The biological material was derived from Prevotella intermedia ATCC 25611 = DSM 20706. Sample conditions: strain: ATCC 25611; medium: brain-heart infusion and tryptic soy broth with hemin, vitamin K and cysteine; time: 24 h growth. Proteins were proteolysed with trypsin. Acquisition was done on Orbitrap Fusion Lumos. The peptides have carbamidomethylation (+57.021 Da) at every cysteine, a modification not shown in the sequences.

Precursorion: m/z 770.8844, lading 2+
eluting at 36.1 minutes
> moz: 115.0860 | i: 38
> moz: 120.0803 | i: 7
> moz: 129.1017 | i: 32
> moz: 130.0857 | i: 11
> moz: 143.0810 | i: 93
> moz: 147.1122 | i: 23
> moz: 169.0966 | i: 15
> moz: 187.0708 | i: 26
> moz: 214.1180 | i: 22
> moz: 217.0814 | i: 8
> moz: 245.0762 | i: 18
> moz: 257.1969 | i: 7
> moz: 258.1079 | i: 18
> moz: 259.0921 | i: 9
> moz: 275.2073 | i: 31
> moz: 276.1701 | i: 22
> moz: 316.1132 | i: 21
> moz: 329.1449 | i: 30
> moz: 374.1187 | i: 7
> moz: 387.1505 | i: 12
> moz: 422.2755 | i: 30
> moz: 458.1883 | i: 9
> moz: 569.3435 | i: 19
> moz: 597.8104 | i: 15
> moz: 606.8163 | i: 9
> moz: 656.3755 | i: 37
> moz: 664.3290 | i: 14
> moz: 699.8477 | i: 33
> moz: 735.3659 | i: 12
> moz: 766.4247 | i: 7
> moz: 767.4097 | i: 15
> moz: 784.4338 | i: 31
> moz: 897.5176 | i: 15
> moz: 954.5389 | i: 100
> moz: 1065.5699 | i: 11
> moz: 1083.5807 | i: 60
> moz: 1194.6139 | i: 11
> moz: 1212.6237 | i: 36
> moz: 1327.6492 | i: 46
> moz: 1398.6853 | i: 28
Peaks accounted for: y1 147.1122, y2 275.2073, y3 422.2755, y4 569.3435, y5 656.3755, y6 784.4338, y7 897.5176, y8 954.5389, y9 1083.5807, y10 1212.6237, y10++ 606.8163, y11 1327.6492, y11++ 664.3290, y12 1398.6853, y12++ 699.8477, y13++ 735.3659, b2 143.0810, b3 214.1180, b4 329.1449, b5 458.1883, y1-H2O 129.1017, y1-NH3 130.0857, y2-H2O 257.1969, y6-H2O 766.4247, y6-NH3 767.4097, y9-H2O 1065.5699, y10-H2O 1194.6139, y10-H2O++ 597.8104, a2 115.0860, int AD 187.0708, int DE-CO 217.0814, int DE 245.0762, int AAD 258.1079, int EE 259.0921, int FK 276.1701, int ADE 316.1132, int DEE 374.1187, int AADE 387.1505, immonium F 120.0803
Ranking: {"AAADEEGLQSFFKK": 0.99}
Elemental formula: C69H105N17O23 | Matched intensity: 98% | Bonds covered: 13 of 13 | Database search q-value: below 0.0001 | Measured neutral mass: 1539.754 Da